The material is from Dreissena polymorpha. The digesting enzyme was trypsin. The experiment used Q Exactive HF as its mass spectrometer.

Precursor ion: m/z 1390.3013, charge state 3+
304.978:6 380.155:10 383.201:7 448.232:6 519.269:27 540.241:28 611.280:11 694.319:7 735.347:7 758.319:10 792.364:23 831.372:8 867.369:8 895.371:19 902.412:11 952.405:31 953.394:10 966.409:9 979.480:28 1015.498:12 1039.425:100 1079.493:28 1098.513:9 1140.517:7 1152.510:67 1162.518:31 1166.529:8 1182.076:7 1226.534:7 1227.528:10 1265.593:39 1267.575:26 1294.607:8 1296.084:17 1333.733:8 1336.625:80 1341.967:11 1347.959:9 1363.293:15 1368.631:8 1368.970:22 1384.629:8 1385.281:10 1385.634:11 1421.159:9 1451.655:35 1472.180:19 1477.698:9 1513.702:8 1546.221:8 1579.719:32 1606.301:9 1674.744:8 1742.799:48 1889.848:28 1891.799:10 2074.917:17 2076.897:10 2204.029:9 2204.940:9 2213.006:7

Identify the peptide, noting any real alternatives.
HSSVEAM[+15.9949]HAIM[+15.9949]PAKDAEKENAFYQDALLSC[+57.0215]GSEAC[+57.0215]LR
Assignment confidence: 99%

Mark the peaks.
448.232 -> y3, 519.269 -> y4, 735.347 -> y6, 792.364 -> y7, 952.405 -> y8, 1039.425 -> y9, 1152.510 -> y10, 1265.593 -> y11, 1336.625 -> y12, 1451.655 -> y13, 1579.719 -> y14, 1742.799 -> y15, 1889.848 -> y16, 2074.917 -> y18, 1166.529 -> y20++, 1472.180 -> y26++, 540.241 -> b5, 611.280 -> b6, 758.319 -> b7, 895.371 -> b8, 966.409 -> b9, 1079.493 -> b10, 1226.534 -> b11, 1140.517 -> b21++, 831.372 -> b8-CH4SO, 902.412 -> b9-CH4SO, 1015.498 -> b10-CH4SO, 1368.970 -> parent-CH4SO+++, 1384.629 -> parent-NH3+++, 1227.528 -> b11 iso1